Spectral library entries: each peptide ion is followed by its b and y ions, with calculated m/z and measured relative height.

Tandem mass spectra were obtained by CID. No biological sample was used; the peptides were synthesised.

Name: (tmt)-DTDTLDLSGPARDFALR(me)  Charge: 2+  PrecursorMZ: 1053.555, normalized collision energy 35
345.197=2 <b1>
446.245=1 <b2>
520.324=24 <y4>
561.272=17 <b3>
608.844=25 <y11 2+>
635.351=4 <y5>
662.319=3 <b4>
666.357=2 <y12 2+>
722.899=2 <y13 2+>
773.423=60 <y14 2+>
775.404=4 <b5>
793.897=4 <b13 2+>
830.936=1 <y15 2+>
881.460=100 <y16 2+>
890.430=68 <b6>
902.949=2 <b15 2+>
959.542=9 <y8>
1003.515=5 <b7>
1016.564=45 <y9>
1090.547=3 <b8>
1103.596=3 <y10>
1147.568=2 <b9>
1216.680=47 <y11>
1315.658=2 <b11>
1331.707=2 <y12>
1444.791=2 <y13>
1471.759=4 <b12>
1545.838=7 <y14>
1586.786=20 <b13>
1917.976=5 <b16>

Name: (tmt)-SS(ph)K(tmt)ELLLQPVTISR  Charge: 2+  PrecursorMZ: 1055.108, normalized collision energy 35
375.235=3 <y3>
400.735=3 <y7 2+>
476.283=14 <y4>
484.201=4 <b2>
570.361=4 <y10 2+>
575.351=4 <y5>
634.882=2 <y11 2+>
655.380=16 <b7 2+>
672.404=100 <y6>
719.410=8 <b8 2+>
800.462=61 <y7>
813.511=44 <y12 2+>
817.470=6 <b10 2+>
841.458=6 <b3>
867.994=60 <b11 2+>
897.010=20 <y13 2+>
913.547=65 <y8>
924.536=18 <b12 2+>
968.052=35 <b13 2+>
970.501=54 <b4>
1026.631=97 <y9>
1083.585=14 <b5>
1139.715=41 <y10>
1196.669=22 <b6>
1268.757=20 <y11>
1309.753=30 <b7>
1437.812=51 <b8>
1534.865=3 <b9>
1626.015=20 <y12>
1633.933=14 <b10>
1734.981=7 <b11>
1848.065=3 <b12>
1935.097=5 <b13>